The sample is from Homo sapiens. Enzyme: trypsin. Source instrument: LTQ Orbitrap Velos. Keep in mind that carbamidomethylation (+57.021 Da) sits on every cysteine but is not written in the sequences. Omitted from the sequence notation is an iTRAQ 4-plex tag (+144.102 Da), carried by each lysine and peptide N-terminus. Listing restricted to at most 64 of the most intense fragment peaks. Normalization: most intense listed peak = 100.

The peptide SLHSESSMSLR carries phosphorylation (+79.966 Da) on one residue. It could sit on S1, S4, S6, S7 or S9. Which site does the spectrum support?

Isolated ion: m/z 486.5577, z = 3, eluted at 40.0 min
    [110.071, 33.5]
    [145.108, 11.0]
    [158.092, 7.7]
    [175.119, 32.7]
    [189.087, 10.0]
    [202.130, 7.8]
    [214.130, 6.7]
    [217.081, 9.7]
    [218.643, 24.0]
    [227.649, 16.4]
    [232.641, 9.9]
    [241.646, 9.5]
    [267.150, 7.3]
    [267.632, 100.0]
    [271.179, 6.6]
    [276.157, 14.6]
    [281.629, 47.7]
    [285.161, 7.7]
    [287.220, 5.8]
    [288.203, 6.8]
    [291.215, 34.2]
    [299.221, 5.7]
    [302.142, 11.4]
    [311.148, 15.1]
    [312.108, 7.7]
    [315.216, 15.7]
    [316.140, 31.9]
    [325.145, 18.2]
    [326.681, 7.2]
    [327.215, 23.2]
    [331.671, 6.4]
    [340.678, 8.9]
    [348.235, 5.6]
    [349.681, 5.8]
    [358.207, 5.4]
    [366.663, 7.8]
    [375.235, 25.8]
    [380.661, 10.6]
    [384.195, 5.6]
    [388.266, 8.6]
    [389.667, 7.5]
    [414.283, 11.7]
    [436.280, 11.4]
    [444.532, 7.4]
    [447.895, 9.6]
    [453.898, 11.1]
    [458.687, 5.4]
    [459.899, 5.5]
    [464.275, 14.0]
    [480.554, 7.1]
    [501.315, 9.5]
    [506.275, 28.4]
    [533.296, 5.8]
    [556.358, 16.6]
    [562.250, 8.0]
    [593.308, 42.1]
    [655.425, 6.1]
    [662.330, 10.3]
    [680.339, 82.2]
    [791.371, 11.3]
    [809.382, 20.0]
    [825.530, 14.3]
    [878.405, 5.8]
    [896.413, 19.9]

When tested against b3++ at 281.629, b3 at 562.250 and y8 at 896.413, the placement at S1 holds and the placement at S4 does not. When tested against b3++ at 281.629, y7 at 809.382 and y8 at 896.413, the placement at S1 holds and the placement at S6 does not. When tested against b3++ at 281.629, y7 at 809.382 and y8 at 896.413, the placement at S1 holds and the placement at S7 does not. The site turns out to be S1: S(ph)LHSESSMSLR.

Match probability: 0.99
Labelled peaks: 110.07 is Imm-H; 145.11 is intact tag; 158.09 is y1-NH3; 175.12 is y1; 189.09 is int(SE-CO); 217.08 is int(SE); 232.64 is b3-H3PO4++; 271.18 is y2-NH3; 276.16 is b4-H3PO4++; 281.63 is b3++; 288.20 is y2; 312.11 is b1; 316.14 is b4-H2O++; 325.15 is b4++; 327.22 is b2-H3PO4; 331.67 is y6-H2O++; 358.21 is y3-NH3; 375.24 is y3; 380.66 is b5-H2O++; 384.20 is b6-H3PO4++; 389.67 is b5++; 453.90 is precursor-H3PO4+++; 464.28 is b3-H3PO4; 480.55 is precursor-H2O+++; 506.28 is y4; 562.25 is b3; 593.31 is y5; 662.33 is y6-H2O; 680.34 is y6; 791.37 is y7-H2O; 809.38 is y7; 878.41 is y8-H2O; 896.41 is y8